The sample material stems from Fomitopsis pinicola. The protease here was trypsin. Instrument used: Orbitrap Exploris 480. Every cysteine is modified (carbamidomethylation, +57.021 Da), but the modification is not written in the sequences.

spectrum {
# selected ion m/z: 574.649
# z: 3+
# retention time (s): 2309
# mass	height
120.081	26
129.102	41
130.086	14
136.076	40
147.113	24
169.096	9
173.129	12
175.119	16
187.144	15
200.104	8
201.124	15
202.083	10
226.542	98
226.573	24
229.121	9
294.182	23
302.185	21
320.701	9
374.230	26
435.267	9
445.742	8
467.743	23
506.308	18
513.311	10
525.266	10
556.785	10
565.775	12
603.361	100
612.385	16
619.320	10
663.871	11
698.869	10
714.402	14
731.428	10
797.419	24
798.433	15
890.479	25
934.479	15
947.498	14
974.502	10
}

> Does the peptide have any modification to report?
The answer is no.

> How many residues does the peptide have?
The peptide is 14 residues long.

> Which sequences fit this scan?
KRVEVYDTQPAFLR
Estimated confidence: firm
Alternatives: none

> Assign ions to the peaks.
- y5, 603.361
- Imm-Y, 136.076
- Imm-F, 120.081
- b7, 890.479
- y13^2+, 797.419
- y5^2+, 302.185
- y4, 506.308
- y1, 175.119
- b5, 612.385
- internal VE-28, 201.124
- y8, 947.498
- y6-17, 714.402
- b8-17, 974.502
- b4, 513.311
- y6, 731.428
- internal VE, 229.121
- internal PA, 169.096
- y3, 435.267
- b7^2+, 445.742

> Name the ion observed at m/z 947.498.
The peak at m/z 947.498 is assigned to y8, which represents the last 8 residues (DTQPAFLR), charge 1+.